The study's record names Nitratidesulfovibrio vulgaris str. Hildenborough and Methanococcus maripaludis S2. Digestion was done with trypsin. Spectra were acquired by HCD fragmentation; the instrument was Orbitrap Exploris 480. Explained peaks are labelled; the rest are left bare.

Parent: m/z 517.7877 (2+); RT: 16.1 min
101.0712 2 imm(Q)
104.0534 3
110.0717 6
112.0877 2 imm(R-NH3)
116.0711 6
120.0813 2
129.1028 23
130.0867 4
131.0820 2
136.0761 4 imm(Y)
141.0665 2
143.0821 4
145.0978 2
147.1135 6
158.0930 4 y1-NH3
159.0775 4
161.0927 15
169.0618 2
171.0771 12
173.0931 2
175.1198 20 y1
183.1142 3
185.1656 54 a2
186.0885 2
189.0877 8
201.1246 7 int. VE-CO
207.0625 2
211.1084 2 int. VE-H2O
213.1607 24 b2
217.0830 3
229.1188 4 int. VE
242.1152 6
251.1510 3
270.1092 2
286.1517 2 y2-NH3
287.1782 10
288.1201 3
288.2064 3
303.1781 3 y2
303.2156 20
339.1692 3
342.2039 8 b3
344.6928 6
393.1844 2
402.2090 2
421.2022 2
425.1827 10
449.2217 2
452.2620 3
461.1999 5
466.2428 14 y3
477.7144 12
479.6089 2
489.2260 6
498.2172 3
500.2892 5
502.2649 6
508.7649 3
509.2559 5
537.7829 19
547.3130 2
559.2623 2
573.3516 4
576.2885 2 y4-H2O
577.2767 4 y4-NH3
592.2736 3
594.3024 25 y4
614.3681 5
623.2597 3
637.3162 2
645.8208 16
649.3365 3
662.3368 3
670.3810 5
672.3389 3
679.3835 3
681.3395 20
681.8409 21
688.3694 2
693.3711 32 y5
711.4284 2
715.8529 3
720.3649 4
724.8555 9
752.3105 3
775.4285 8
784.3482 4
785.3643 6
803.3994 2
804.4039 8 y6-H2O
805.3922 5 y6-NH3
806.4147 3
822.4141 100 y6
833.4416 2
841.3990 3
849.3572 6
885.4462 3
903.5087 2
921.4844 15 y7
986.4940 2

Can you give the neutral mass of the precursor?
1033.561 Da, obtained as 2 × (m/z − 1.00728).

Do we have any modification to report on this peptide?
Negative.

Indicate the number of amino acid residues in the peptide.
Residues: 8.

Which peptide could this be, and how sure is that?
- LVEVQYQR (confident)

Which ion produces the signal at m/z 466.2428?
Assignment for m/z 466.2428: y3, i.e. the last 3 residues (YQR), charge 1+.

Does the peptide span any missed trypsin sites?
No site was missed.

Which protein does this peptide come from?
UvrABC system protein B (uvrB, Q72BN0, Nitratidesulfovibrio vulgaris), residues 177 to 184.

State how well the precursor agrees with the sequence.
Using the theoretical m/z of 517.7851, one obtains an error of +5.0 ppm.